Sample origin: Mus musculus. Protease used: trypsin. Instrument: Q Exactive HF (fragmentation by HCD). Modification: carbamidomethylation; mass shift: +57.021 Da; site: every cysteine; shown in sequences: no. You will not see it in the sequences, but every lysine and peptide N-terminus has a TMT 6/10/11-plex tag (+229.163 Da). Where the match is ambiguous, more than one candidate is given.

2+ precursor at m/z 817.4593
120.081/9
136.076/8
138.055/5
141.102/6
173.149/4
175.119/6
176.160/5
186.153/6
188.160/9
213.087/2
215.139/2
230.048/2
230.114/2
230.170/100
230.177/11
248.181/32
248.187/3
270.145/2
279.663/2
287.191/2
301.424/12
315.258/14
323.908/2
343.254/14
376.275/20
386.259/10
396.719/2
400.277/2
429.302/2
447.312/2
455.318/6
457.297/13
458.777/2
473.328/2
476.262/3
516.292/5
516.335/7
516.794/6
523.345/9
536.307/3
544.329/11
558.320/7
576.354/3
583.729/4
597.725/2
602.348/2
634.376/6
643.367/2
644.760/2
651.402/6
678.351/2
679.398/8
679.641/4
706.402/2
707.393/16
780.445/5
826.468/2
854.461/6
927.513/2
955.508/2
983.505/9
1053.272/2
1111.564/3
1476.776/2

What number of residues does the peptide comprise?
Length: 9 residues.

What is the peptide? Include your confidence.
LNSYFEQFK
Probability correct: 0.90

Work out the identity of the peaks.
120.081 immonium F
136.076 immonium Y
230.170 intact tag
315.258 a1
343.254 b1
376.275 y1
429.302 a2
457.297 b2
516.335 a3
523.345 y2
544.329 b3
634.376 y3-17
651.402 y3
679.398 a4
707.393 b4
780.445 y4
826.468 a5
854.461 b5
927.513 y5
955.508 a6
983.505 b6
1111.564 b7

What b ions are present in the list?
b1, b2, b3, b4, b5, b6 and b7.

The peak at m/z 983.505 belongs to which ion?
m/z 983.505 is labelled b6, which refers to the first 6 residues (LNSYFE), charge 1+.